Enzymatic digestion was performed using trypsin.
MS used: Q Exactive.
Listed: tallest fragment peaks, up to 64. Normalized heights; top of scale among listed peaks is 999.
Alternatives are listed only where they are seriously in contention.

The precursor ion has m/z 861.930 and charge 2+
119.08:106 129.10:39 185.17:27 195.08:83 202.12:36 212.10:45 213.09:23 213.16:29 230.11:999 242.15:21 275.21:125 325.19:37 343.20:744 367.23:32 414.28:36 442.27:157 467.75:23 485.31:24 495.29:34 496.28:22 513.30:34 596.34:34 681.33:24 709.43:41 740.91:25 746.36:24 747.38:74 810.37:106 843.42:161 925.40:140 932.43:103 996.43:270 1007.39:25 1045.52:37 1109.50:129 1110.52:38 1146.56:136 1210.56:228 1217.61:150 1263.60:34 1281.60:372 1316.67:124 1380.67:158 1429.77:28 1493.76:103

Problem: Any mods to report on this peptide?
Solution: Yes, the peptide bears oxidation on M11.

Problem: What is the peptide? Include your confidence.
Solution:
- TQLVATLADEM(+15.99)GSDKK | 99%

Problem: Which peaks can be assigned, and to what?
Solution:
275.21  y2
681.33  y6
810.37  y7
925.40  y8
996.43  y9
1210.56  y11
1281.60  y12
1380.67  y13
1493.76  y14
747.38  y14 2+
230.11  b2
343.20  b3
442.27  b4
513.30  b5
129.10  y1-H2O
746.36  y7-CH4SO
932.43  y9-CH4SO
1045.52  y10-CH4SO
1146.56  y11-CH4SO
1217.61  y12-CH4SO
1316.67  y13-CH4SO
212.10  b2-H2O
213.09  b2-NH3
325.19  b3-H2O
495.29  b5-H2O
496.28  b5-NH3
596.34  b6-H2O
709.43  b7-H2O
202.12  a2
485.31  a5
185.17  internal-LV-CO
213.16  internal-LV

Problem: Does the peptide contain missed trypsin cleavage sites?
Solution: Uncut after K15; total 1.

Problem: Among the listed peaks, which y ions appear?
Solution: y2, y6, y7, y8, y9, y11, y12, y13 and y14.

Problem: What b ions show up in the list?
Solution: b2, b3, b4 and b5.

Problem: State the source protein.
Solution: Histone family protein DNA-binding protein (Pden_0405, A1AZ25), residues 12 to 27.